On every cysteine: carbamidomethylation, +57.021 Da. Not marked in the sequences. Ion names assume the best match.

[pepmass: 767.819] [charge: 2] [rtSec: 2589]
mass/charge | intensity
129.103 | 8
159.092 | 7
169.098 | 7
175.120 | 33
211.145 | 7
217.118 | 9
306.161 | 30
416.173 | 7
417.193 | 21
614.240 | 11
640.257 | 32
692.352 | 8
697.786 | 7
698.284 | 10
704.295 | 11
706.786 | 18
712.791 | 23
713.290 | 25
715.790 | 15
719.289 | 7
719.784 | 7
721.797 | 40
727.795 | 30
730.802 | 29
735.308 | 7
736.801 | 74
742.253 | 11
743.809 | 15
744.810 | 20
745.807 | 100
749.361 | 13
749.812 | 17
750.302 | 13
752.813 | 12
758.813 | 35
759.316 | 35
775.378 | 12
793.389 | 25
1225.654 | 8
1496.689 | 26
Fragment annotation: 175.120 [y1 +R]; 306.161 [y2 +M]; 793.389 [y7]; 640.257 [y10++ +WFD[+37.9469]]; 169.098 [b2 +AP]; 742.253 [b6]; 417.193 [y3-H2O]; 775.378 [y7-H2O]; 758.813 [prec-H2O++]; 159.092 [immonium W]; 759.316 [prec-H2O++ 13C]
Best candidate: APSWFDTGLSEMR with a calcium ion in place of two protons (+37.947 Da); the site is not settled
Match confidence: fairly high, 90%
Protein's organism: Homo sapiens; Observed mass: 1533.623 Da

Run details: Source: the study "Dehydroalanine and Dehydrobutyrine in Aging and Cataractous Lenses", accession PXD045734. Sample species: Homo sapiens. Lens regions homogenized and split into water-soluble, urea-soluble and urea-insoluble fractions; reduced, alkylated, trypsin-digested, STAGE-tip cleaned; nanoLC C18 90-min gradient, Q Exactive Plus, data-dependent HCD MS/MS. Conditions of this sample: material: lens fiber cells; extract: urea-insoluble fraction. Digest: trypsin. Note that fragmentation was by HCD.